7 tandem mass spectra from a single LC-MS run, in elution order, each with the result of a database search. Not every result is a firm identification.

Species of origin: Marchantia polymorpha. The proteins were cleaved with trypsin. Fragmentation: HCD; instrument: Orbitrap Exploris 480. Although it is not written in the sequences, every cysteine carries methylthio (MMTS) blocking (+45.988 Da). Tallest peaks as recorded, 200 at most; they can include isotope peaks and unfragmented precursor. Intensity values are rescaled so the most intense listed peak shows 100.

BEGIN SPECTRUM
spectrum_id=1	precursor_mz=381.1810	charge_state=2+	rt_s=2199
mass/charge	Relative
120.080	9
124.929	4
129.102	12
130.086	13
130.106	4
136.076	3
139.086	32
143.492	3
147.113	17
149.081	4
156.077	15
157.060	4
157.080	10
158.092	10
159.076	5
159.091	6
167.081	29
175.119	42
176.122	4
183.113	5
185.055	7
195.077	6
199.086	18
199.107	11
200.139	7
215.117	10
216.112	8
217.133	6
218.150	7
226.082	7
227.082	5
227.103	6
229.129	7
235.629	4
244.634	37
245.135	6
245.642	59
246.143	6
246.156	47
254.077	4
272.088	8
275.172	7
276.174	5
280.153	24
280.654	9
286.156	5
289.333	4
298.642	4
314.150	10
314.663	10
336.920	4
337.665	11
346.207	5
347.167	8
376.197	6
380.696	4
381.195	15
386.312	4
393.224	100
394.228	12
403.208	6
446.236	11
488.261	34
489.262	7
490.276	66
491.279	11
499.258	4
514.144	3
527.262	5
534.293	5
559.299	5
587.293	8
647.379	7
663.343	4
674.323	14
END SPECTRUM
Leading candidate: SDS(-h2o)PFAR 80% / SD(-h2o)SPFAR 5%
The fragments leave the site open.
Measured neutral mass: 760.347 Da
Peak identities under the best match:
175.12	y1
246.16	y2
393.22	y3
490.28	y4
245.64	y4²⁺
559.30	y5
280.15	y5²⁺
674.32	y6
337.67	y6²⁺
272.09	b3
158.09	y1-NH3
229.13	y2-NH3
376.20	y3-NH3
185.06	b2-H2O
254.08	b3-H2O
139.09	internal S(-h2o)P-CO
167.08	internal S(-h2o)P
314.15	internal S(-h2o)PF
120.08	imm. F
176.12	y1 iso1
246.14	y4²⁺ iso1
280.65	y5²⁺ iso1
394.23	y3 iso1
491.28	y4 iso1

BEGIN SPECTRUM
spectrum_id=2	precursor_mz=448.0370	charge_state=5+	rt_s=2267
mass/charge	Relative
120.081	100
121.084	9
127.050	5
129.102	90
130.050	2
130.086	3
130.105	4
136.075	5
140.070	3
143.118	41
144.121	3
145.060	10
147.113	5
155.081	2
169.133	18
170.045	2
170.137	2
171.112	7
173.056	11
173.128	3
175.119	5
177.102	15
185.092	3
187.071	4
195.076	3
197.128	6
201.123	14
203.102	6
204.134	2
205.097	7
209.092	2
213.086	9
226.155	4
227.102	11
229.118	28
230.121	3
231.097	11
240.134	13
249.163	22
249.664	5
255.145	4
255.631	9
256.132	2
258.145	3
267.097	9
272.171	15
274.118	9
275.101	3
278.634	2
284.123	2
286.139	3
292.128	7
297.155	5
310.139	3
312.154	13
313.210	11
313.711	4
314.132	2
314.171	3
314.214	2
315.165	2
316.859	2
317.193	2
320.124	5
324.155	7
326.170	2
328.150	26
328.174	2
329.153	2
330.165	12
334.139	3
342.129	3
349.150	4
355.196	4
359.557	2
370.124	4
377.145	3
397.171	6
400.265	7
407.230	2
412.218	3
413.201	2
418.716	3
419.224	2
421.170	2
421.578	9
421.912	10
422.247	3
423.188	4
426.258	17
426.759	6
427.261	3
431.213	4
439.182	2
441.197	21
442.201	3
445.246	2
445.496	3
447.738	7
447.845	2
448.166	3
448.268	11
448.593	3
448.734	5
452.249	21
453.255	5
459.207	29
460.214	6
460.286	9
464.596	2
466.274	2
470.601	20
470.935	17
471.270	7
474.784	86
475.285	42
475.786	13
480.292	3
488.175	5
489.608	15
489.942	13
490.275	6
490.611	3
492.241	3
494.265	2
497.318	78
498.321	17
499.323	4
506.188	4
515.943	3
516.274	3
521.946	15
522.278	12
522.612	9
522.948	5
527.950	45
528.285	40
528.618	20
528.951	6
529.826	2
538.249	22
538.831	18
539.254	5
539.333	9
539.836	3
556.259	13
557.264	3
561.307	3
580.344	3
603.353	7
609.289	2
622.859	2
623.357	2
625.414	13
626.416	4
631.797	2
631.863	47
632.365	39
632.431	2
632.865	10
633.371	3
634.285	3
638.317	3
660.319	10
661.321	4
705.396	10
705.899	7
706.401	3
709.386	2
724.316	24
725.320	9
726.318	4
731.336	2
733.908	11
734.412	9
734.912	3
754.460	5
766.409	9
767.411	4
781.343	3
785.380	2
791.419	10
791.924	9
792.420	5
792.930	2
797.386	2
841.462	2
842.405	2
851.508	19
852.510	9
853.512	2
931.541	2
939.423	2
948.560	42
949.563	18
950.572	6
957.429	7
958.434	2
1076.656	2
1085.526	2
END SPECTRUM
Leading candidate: VETEPVN(deam)GFGEKPPEKPKPR 90%
Error: -2.2 ppm | Explained intensity: 75% | Measured neutral mass: 2235.149 Da
Peak identities:
175.12	y1
272.17	y2
400.27	y3
497.32	y4
249.16	y4²⁺
625.41	y5
313.21	y5²⁺
754.46	y6
851.51	y7
426.26	y7²⁺
948.56	y8
474.78	y8²⁺
316.86	y8³⁺
1076.66	y9
538.83	y9²⁺
359.56	y9³⁺
603.35	y10²⁺
631.86	y11²⁺
421.58	y11³⁺
705.40	y12²⁺
470.60	y12³⁺
733.91	y13²⁺
489.61	y13³⁺
791.42	y14²⁺
527.95	y14³⁺
229.12	b2
330.17	b3
459.21	b4
556.26	b5
255.15	y2-NH3
480.29	y4-NH3
931.54	y8-NH3
466.27	y8-NH3²⁺
529.83	y9-H2O²⁺
622.86	y11-H2O²⁺
312.15	b3-H2O
441.20	b4-H2O
538.25	b5-H2O
201.12	a2
431.21	a4
145.06	internal N(deam)G-CO
169.13	internal PV-CO
173.06	internal N(deam)G
177.10	internal GF-CO
187.07	internal GE
197.13	internal PV
203.10	internal ET-CO
205.10	internal GF
209.09	internal EP-H2O
213.09	internal ET-H2O
226.16	internal KP
227.10	internal EP
231.10	internal ET
240.13	internal EK-H2O
258.15	internal EK
297.16	internal GEK-H2O
310.14	internal TEP-H2O
315.17	internal GEK
320.12	internal N(deam)GF
324.16	internal PPE
326.17	internal EPV
328.15	internal TEP
334.14	internal FGE
355.20	internal EKP
377.15	internal N(deam)GFG
412.22	internal GEKP
452.25	internal EKPP
580.34	internal PEKPK
120.08	imm. F
121.08	imm. F iso1
170.14	internal PV-CO iso1
230.12	b2 iso1
249.66	y4²⁺ iso1
313.71	y5²⁺ iso1
314.21	y5²⁺ iso2
317.19	y8³⁺ iso1
329.15	internal TEP iso1
421.91	y11³⁺ iso1
422.25	y11³⁺ iso2
426.76	y7²⁺ iso1
427.26	y7²⁺ iso2
442.20	b4-H2O iso1
453.26	internal EKPP iso1
460.21	b4 iso1
470.94	y12³⁺ iso1
471.27	y12³⁺ iso2
475.29	y8²⁺ iso1
475.79	y8²⁺ iso2
489.94	y13³⁺ iso1
490.28	y13³⁺ iso2
490.61	y13³⁺ iso3
498.32	y4 iso1
499.32	y4 iso2
528.29	y14³⁺ iso1
528.62	y14³⁺ iso2
528.95	y14³⁺ iso3
539.25	b5-H2O iso1
539.33	y9²⁺ iso1
539.84	y9²⁺ iso2
557.26	b5 iso1
623.36	y11-H2O²⁺ iso1
626.42	y5 iso1
632.37	y11²⁺ iso1
632.87	y11²⁺ iso2
633.37	y11²⁺ iso3
705.90	y12²⁺ iso1
706.40	y12²⁺ iso2
734.41	y13²⁺ iso1
734.91	y13²⁺ iso2
791.92	y14²⁺ iso1
792.42	y14²⁺ iso2
852.51	y7 iso1
853.51	y7 iso2
949.56	y8 iso1
950.57	y8 iso2

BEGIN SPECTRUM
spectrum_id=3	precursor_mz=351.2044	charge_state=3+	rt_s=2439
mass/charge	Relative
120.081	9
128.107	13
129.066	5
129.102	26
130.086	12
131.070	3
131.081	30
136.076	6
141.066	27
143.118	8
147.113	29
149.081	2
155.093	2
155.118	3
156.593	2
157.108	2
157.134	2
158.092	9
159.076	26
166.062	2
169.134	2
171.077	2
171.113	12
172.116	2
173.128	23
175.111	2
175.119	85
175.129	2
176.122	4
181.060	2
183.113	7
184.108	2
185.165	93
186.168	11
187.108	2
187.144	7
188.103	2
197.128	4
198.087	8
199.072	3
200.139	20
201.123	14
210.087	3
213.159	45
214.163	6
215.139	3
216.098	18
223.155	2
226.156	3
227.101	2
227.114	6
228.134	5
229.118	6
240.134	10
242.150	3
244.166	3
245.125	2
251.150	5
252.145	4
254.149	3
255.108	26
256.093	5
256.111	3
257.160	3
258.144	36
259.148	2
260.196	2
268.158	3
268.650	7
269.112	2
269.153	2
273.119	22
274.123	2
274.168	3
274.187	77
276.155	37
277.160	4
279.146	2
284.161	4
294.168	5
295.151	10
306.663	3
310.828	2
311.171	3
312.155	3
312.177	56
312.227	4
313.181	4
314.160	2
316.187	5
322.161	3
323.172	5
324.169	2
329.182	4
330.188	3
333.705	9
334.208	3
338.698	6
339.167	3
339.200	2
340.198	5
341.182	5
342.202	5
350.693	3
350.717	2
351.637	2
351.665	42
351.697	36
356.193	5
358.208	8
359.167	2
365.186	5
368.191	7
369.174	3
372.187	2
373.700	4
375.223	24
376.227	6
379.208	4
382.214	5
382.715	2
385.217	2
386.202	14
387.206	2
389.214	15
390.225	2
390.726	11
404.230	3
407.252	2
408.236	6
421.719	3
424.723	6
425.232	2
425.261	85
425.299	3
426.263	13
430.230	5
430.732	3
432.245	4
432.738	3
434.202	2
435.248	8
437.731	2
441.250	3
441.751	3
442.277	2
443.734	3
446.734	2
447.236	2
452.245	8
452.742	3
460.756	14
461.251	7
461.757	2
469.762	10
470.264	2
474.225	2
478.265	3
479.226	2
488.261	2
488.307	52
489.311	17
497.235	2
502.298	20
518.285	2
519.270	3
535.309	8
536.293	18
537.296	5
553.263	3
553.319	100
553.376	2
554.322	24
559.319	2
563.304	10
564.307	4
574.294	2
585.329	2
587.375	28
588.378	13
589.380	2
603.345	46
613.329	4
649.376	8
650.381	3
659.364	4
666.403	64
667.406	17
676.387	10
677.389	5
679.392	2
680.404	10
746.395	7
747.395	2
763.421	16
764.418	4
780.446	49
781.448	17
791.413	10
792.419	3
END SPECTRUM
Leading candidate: IGTNLQLHR 99%
Error: -2.0 ppm | Explained intensity: 40% | Measured neutral mass: 1050.591 Da | Cleavage: one end was not made by the enzyme
Peak identities:
175.12	y1
312.18	y2
156.59	y2²⁺
425.26	y3
553.32	y4
666.40	y5
333.71	y5²⁺
780.45	y6
390.73	y6²⁺
441.25	y7²⁺
469.76	y8²⁺
171.11	b2
386.20	b4
157.11	y1-H2O
158.09	y1-NH3
294.17	y2-H2O
295.15	y2-NH3
407.25	y3-H2O
408.24	y3-NH3
535.31	y4-H2O
536.29	y4-NH3
268.65	y4-NH3²⁺
649.38	y5-NH3
763.42	y6-NH3
382.21	y6-NH3²⁺
432.25	y7-H2O²⁺
432.74	y7-NH3²⁺
460.76	y8-H2O²⁺
461.25	y8-NH3²⁺
254.15	b3-H2O
368.19	b4-H2O
369.17	b4-NH3
143.12	a2
244.17	a3
358.21	a4
255.11	internal GTN-H2O
273.12	internal GTN
311.17	internal TNL-H2O
329.18	internal TNL
356.19	internal NLQ
379.21	internal QLH
172.12	b2 iso1
176.12	y1 iso1
256.11	internal GTN-H2O iso1
269.15	y4-NH3²⁺ iso1
274.12	internal GTN iso1
313.18	y2 iso1
334.21	y5²⁺ iso1
382.72	y6-NH3²⁺ iso1
387.21	b4 iso1
426.26	y3 iso1
441.75	y7²⁺ iso1
461.76	y8-NH3²⁺ iso1
470.26	y8²⁺ iso1
537.30	y4-NH3 iso1
554.32	y4 iso1
650.38	y5-NH3 iso1
667.41	y5 iso1
764.42	y6-NH3 iso1
781.45	y6 iso1

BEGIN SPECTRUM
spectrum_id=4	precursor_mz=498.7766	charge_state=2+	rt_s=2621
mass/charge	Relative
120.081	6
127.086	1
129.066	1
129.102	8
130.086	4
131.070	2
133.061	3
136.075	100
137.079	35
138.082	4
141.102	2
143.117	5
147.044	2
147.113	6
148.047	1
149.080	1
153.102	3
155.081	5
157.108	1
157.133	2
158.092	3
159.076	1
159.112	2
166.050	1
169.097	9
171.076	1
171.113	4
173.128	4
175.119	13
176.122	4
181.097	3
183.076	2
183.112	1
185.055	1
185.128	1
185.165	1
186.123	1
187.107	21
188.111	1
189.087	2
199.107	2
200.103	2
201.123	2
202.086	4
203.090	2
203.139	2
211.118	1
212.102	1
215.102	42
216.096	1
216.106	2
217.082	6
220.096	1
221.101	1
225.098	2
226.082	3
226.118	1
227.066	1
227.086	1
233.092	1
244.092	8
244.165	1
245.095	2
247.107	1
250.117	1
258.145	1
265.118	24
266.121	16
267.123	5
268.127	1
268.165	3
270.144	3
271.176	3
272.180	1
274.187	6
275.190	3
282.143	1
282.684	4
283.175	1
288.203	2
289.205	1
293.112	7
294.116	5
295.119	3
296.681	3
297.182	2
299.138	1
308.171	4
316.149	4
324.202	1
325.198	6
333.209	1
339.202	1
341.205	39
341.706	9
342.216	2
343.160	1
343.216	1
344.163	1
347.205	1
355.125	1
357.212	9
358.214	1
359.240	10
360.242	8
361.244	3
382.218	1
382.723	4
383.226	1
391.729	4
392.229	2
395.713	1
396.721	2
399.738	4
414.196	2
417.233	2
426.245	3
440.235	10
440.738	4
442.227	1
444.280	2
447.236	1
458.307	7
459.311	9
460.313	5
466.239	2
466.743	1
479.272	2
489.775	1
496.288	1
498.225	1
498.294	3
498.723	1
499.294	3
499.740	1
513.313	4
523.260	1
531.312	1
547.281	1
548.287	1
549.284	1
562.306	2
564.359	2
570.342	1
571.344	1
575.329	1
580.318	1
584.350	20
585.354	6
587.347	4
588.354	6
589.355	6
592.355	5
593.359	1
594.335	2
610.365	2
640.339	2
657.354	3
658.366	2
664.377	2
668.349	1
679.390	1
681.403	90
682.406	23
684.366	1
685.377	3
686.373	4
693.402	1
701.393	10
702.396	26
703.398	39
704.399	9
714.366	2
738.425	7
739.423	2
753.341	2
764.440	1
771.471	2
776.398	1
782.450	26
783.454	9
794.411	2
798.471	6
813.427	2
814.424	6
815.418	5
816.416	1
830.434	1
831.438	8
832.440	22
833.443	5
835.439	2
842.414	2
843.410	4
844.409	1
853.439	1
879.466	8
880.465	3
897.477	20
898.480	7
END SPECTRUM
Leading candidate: VDTPARPGLA 99%
Error: -1.4 ppm | Explained intensity: 37% | Measured neutral mass: 995.539 Da | Cleavage: one end was not made by the enzyme
Peak identities:
203.14	y2
357.21	y4
513.31	y5
584.35	y6
681.40	y7
341.21	y7²⁺
782.45	y8
391.73	y8²⁺
897.48	y9
215.10	b2
316.15	b3
640.34	b6
794.41	b8
185.13	y2-H2O
339.20	y4-H2O
496.29	y5-NH3
664.38	y7-NH3
764.44	y8-H2O
382.72	y8-H2O²⁺
879.47	y9-H2O
440.24	y9-H2O²⁺
776.40	b8-H2O
187.11	a2
489.78	precursor-H2O²⁺
268.17	internal PGL
270.14	internal TPA
325.20	internal PAR
382.22	internal ARPG
426.25	internal TPAR
479.27	internal PARPG
592.36	internal PARPGL
188.11	a2 iso1
216.11	b2 iso1
341.71	y7²⁺ iso1
358.21	y4 iso1
383.23	y8-H2O²⁺ iso1
392.23	y8²⁺ iso1
440.74	y9-H2O²⁺ iso1
585.35	y6 iso1
593.36	internal PARPGL iso1
682.41	y7 iso1
783.45	y8 iso1
880.47	y9-H2O iso1
898.48	y9 iso1

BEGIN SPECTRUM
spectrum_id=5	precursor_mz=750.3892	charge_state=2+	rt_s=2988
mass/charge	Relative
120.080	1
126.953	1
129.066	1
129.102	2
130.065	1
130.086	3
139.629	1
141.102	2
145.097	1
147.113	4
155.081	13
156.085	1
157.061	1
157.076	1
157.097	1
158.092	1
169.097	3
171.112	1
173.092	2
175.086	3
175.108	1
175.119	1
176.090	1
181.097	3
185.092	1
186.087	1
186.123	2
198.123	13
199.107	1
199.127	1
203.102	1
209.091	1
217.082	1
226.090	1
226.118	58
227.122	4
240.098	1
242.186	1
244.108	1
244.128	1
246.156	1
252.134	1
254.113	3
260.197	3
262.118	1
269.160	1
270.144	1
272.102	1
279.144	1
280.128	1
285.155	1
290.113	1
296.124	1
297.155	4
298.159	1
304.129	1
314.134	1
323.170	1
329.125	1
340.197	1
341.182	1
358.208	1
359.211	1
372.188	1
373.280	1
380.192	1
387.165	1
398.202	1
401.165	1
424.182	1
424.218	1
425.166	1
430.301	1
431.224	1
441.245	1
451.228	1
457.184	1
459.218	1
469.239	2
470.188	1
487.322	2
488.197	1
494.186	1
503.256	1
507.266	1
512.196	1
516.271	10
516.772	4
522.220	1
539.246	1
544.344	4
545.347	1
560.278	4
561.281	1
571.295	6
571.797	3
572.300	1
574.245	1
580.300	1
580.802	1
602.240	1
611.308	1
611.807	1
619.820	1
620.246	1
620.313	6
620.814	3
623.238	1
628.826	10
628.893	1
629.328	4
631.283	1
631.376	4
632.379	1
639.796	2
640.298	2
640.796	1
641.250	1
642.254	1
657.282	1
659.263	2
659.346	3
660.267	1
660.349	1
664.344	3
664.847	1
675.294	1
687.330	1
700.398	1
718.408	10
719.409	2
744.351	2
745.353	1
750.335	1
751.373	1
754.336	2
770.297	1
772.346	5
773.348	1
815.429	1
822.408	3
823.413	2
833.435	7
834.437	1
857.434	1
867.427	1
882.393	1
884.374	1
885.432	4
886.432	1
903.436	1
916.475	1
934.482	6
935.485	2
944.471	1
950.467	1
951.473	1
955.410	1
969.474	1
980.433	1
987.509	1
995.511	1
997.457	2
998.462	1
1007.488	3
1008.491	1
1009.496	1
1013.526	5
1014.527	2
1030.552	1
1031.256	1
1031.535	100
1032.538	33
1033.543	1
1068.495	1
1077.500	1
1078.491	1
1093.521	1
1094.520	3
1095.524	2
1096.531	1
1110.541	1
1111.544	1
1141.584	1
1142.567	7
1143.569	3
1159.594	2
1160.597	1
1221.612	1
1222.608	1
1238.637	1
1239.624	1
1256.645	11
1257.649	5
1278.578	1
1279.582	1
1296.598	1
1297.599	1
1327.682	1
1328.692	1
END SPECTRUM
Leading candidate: ATAPQPTN(deam)SSGGGILK 99%
Error: +0.7 ppm | Explained intensity: 76% | Measured neutral mass: 1498.764 Da
Peak identities:
147.11	y1
260.20	y2
373.28	y3
430.30	y4
487.32	y5
544.34	y6
631.38	y7
718.41	y8
833.44	y9
934.48	y10
1031.54	y11
516.27	y11²⁺
1159.59	y12
580.30	y12²⁺
1256.65	y13
628.83	y13²⁺
1327.68	y14
664.34	y14²⁺
173.09	b2
244.13	b3
341.18	b4
469.24	b5
129.10	y1-H2O
130.09	y1-NH3
242.19	y2-H2O
700.40	y8-H2O
815.43	y9-H2O
916.48	y10-H2O
1013.53	y11-H2O
507.27	y11-H2O²⁺
1141.58	y12-H2O
1142.57	y12-NH3
571.30	y12-H2O²⁺
1238.64	y13-H2O
1239.62	y13-NH3
619.82	y13-H2O²⁺
620.31	y13-NH3²⁺
155.08	b2-H2O
226.12	b3-H2O
323.17	b4-H2O
451.23	b5-H2O
145.10	a2
441.25	a5
141.10	internal AP-CO
169.10	internal AP
171.11	internal GI
181.10	internal PT-H2O
199.11	internal PT
217.08	internal TN(deam)
252.13	internal TAP-H2O
270.14	internal TAP
285.16	internal GGGI
296.12	internal PTN(deam)-H2O
297.16	internal APQ
314.13	internal PTN(deam)
398.20	internal TAPQ
401.17	internal PTN(deam)S
424.22	internal PQPT
488.20	internal PTN(deam)SS
539.25	internal PQPTN(deam)
156.09	b2-H2O iso1
227.12	b3-H2O iso1
298.16	internal APQ iso1
516.77	y11²⁺ iso1
545.35	y6 iso1
571.80	y12-H2O²⁺ iso1
572.30	y12-H2O²⁺ iso2
580.80	y12²⁺ iso1
620.81	y13-NH3²⁺ iso1
629.33	y13²⁺ iso1
632.38	y7 iso1
664.85	y14²⁺ iso1
719.41	y8 iso1
834.44	y9 iso1
935.49	y10 iso1
1014.53	y11-H2O iso1
1032.54	y11 iso1
1033.54	y11 iso2
1143.57	y12-NH3 iso1
1160.60	y12 iso1
1257.65	y13 iso1
1328.69	y14 iso1

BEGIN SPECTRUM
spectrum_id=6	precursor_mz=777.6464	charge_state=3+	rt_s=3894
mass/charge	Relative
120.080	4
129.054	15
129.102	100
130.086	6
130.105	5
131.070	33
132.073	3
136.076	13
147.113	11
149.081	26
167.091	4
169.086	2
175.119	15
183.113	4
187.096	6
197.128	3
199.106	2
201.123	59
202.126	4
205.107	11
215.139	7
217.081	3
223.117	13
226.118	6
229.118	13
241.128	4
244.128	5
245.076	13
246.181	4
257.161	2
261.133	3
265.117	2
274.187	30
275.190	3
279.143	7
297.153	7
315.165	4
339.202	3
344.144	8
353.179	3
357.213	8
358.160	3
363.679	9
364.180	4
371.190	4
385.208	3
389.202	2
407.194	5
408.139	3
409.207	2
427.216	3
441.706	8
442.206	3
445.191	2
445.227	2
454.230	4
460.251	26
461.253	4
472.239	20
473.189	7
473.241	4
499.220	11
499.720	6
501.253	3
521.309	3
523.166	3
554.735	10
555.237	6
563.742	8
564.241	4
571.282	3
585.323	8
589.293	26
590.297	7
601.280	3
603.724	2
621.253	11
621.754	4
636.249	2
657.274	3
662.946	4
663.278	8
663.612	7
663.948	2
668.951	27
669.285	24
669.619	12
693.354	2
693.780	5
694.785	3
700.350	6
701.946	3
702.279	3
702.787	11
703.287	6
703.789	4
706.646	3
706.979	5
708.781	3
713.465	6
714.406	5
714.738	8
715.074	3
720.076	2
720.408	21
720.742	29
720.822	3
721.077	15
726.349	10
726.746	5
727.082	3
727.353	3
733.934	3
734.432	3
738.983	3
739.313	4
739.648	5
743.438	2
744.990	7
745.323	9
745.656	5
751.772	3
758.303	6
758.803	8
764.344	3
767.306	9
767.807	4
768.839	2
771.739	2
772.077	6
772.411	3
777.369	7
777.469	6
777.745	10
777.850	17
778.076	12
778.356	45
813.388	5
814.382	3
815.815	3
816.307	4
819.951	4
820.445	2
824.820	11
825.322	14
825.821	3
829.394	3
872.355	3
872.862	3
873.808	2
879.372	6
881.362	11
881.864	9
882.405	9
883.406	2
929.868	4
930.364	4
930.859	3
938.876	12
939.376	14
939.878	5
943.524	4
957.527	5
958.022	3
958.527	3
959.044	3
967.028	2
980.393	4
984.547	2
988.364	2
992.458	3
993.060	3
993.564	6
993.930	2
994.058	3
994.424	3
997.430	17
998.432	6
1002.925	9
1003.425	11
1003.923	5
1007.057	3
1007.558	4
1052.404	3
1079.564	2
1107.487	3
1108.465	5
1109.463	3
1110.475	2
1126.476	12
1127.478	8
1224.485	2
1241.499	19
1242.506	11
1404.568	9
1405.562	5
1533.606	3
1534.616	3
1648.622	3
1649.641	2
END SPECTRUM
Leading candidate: DIKDLDEYDEDS(ph)SHEGEVR 98%
Error: -2.1 ppm | Explained intensity: 45% | Measured neutral mass: 2329.917 Da
Peak identities:
175.12	y1
274.19	y2
460.25	y4
589.29	y5
726.35	y6
363.68	y6²⁺
813.39	y7
407.19	y7²⁺
751.77	y12²⁺
873.81	y14²⁺
229.12	b2
357.21	b3
472.24	b4
585.32	b5
700.35	b6
829.39	b7
992.46	b8
1107.49	b9
257.16	y2-NH3
571.28	y5-H2O
882.41	y8-H3PO4
441.71	y8-H3PO4²⁺
997.43	y9-H3PO4
499.22	y9-H3PO4²⁺
1126.48	y10-H3PO4
563.74	y10-H3PO4²⁺
603.72	y10-H2O²⁺
1241.50	y11-H3PO4
621.25	y11-H3PO4²⁺
1404.57	y12-H3PO4
702.79	y12-H3PO4²⁺
1533.61	y13-H3PO4
767.31	y13-H3PO4²⁺
1648.62	y14-H3PO4
824.82	y14-H3PO4²⁺
881.36	y15-H3PO4²⁺
938.88	y16-H3PO4²⁺
1002.93	y17-H3PO4²⁺
339.20	b3-H2O
454.23	b4-H2O
201.12	a2
744.99	precursor-H3PO4³⁺
217.08	internal DE-CO
244.13	internal KD
245.08	internal DE
344.14	internal DLD
358.16	internal LDE
408.14	internal DEY
473.19	internal DLDE
523.17	internal DEYD
136.08	imm. Y
202.13	a2 iso1
275.19	y2 iso1
364.18	y6²⁺ iso1
442.21	y8-H3PO4²⁺ iso1
461.25	y4 iso1
473.24	b4 iso1
499.72	y9-H3PO4²⁺ iso1
564.24	y10-H3PO4²⁺ iso1
590.30	y5 iso1
621.75	y11-H3PO4²⁺ iso1
703.29	y12-H3PO4²⁺ iso1
703.79	y12-H3PO4²⁺ iso2
727.35	y6 iso1
745.32	precursor-H3PO4³⁺ iso1
745.66	precursor-H3PO4³⁺ iso2
767.81	y13-H3PO4²⁺ iso1
825.32	y14-H3PO4²⁺ iso1
825.82	y14-H3PO4²⁺ iso2
881.86	y15-H3PO4²⁺ iso1
883.41	y8-H3PO4 iso1
939.38	y16-H3PO4²⁺ iso1
939.88	y16-H3PO4²⁺ iso2
998.43	y9-H3PO4 iso1
1003.43	y17-H3PO4²⁺ iso1
1003.92	y17-H3PO4²⁺ iso2
1127.48	y10-H3PO4 iso1
1242.51	y11-H3PO4 iso1
1405.56	y12-H3PO4 iso1
1534.62	y13-H3PO4 iso1

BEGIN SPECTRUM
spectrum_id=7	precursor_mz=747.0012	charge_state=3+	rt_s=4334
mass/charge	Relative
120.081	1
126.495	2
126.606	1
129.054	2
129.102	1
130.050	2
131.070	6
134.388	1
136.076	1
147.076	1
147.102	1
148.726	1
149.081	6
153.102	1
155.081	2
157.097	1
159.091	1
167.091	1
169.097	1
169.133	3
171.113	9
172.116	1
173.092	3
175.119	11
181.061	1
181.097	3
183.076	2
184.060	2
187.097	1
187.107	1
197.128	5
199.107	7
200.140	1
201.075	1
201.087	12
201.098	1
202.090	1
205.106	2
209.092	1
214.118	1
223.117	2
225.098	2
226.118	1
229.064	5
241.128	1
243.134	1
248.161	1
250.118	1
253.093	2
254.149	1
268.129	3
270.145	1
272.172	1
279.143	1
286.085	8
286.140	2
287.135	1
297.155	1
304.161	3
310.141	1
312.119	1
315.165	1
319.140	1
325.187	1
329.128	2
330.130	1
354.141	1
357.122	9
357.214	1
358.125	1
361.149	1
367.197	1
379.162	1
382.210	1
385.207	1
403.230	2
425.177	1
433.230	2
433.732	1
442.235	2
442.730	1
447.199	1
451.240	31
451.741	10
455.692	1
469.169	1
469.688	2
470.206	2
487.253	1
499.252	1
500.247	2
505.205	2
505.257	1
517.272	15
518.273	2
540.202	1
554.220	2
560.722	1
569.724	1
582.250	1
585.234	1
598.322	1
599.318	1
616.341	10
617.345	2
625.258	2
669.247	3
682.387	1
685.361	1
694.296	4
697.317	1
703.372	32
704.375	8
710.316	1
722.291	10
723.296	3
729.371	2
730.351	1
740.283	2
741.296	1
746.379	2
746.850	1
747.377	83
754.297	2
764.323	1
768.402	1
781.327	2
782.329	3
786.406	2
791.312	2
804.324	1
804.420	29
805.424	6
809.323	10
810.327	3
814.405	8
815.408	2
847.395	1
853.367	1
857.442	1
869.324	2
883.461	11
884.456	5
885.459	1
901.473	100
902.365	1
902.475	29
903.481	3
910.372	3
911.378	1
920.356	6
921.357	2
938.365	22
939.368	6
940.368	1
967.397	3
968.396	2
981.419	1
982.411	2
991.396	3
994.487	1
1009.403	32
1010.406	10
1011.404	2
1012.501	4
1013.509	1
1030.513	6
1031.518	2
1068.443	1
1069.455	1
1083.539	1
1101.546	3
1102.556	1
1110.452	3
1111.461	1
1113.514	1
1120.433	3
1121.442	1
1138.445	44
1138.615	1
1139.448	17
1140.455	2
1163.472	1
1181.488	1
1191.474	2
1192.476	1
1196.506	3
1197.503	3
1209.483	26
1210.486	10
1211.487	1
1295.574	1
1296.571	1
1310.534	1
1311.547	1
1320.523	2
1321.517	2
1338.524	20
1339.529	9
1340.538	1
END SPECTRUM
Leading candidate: MN(-nh3)GALDHSEAEAEPTSVNVER 70% / something unlisted 30%
Measured neutral mass: 2237.982 Da
Peak identities:
175.12	y1
304.16	y2
403.23	y3
517.27	y4
616.34	y5
703.37	y6
804.42	y7
901.47	y8
451.24	y8²⁺
1030.51	y9
1101.55	y10
229.06	b2
286.09	b3
357.12	b4
470.21	b5
585.23	b6
722.29	b7
809.32	b8
938.37	b9
469.69	b9²⁺
1009.40	b10
505.21	b10²⁺
1138.45	b11
569.72	b11²⁺
1209.48	b12
1338.52	b13
287.14	y2-NH3
500.25	y4-NH3
599.32	y5-NH3
685.36	y6-H2O
786.41	y7-H2O
883.46	y8-H2O
442.24	y8-H2O²⁺
442.73	y8-NH3²⁺
1012.50	y9-H2O
1083.54	y10-H2O
791.31	b8-H2O
920.36	b9-H2O
991.40	b10-H2O
1120.43	b11-H2O
560.72	b11-H2O²⁺
1191.47	b12-H2O
1320.52	b13-H2O
910.37	b18-NH3²⁺
329.13	a4
694.30	a7
781.33	a8
1110.45	a11
1181.49	a12
1310.53	a13
169.10	internal SV-H2O
171.11	internal PT-CO
173.09	internal EA-CO
181.10	internal PT-H2O
183.08	internal EA-H2O
187.11	internal SV
199.11	internal PT
201.09	internal EA
214.12	internal VN
225.10	internal HS
253.09	internal DH
268.13	internal PTS-H2O
286.14	internal PTS
312.12	internal EAE-H2O
330.13	internal EAE
354.14	internal HSE
385.21	internal PTSV
425.18	internal HSEA
469.17	internal DHSE
499.25	internal PTSVN
598.32	internal PTSVNV
172.12	internal PT-CO iso1
202.09	internal EA iso1
358.13	b4 iso1
451.74	y8²⁺ iso1
518.27	y4 iso1
617.35	y5 iso1
704.38	y6 iso1
723.30	b7 iso1
805.42	y7 iso1
810.33	b8 iso1
902.48	y8 iso1
903.48	y8 iso2
921.36	b9-H2O iso1
939.37	b9 iso1
940.37	b9 iso2
1010.41	b10 iso1
1011.40	b10 iso2
1013.51	y9-H2O iso1
1031.52	y9 iso1
1102.56	y10 iso1
1111.46	a11 iso1
1121.44	b11-H2O iso1
1139.45	b11 iso1
1140.46	b11 iso2
1192.48	b12-H2O iso1
1210.49	b12 iso1
1211.49	b12 iso2
1311.55	a13 iso1
1321.52	b13-H2O iso1
1339.53	b13 iso1
1340.54	b13 iso2